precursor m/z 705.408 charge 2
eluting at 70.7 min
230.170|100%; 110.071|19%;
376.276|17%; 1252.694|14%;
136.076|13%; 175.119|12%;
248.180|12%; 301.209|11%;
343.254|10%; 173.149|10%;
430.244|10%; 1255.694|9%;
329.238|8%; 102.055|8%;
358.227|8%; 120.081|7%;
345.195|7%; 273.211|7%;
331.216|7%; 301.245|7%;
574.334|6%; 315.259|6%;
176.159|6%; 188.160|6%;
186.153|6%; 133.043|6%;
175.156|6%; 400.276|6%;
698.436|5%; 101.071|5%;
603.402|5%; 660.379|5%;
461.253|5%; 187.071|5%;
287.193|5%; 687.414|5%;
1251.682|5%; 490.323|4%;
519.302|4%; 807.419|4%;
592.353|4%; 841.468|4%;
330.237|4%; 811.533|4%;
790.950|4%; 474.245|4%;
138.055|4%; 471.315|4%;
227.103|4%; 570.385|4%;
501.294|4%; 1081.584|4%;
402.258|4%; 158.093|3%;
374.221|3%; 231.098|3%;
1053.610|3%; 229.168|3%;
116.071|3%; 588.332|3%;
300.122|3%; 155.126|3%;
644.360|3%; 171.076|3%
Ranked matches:
1) (tmt)-VYAEDLGGK(tmt), probability 0.35
2) something else, probability 0.65
Precursor neutral mass: 1408.801 Da
Interpreted peaks:
immonium E: 102.055
immonium Y: 136.076
intact tag: 230.170
a1: 301.245
b1: 329.238
y1: 376.276
y3: 490.323
y4: 603.402
b5: 807.419
y8: 1081.584

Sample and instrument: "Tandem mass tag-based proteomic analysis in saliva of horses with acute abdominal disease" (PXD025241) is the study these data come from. Sampled organism(s): Equus caballus. Conditions of this sample: material: saliva; mixed conditions: acute abdominal disease and healthy horses with pooled internal standard. Enzyme: trypsin. MS/MS acquired on Q Exactive Plus.